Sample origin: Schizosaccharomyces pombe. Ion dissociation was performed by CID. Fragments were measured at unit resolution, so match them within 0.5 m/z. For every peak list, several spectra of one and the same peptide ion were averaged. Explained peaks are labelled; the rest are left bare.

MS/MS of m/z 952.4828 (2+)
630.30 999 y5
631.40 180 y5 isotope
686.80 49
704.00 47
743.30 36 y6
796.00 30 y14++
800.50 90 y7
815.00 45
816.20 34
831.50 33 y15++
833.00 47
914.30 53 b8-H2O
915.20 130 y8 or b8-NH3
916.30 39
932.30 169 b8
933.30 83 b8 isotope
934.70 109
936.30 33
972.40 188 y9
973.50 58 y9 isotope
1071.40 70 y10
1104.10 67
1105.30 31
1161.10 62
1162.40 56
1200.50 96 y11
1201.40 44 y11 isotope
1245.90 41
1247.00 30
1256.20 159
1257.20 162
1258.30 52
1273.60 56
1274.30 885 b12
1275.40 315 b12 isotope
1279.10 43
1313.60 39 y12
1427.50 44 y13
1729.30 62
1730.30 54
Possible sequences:
* EIAYNIEVGDGIPQMVR [0.99]
PTMs: none; Formula: C83H134N22O27S; Bond coverage: 10 of 16; From protein: Sterol 24-C-methyltransferase erg6 (erg6, O14321); Position in protein: 245-261; Protein's organism: Schizosaccharomyces pombe; Order taken from the database: E1-I2, G9-D10, P13-R17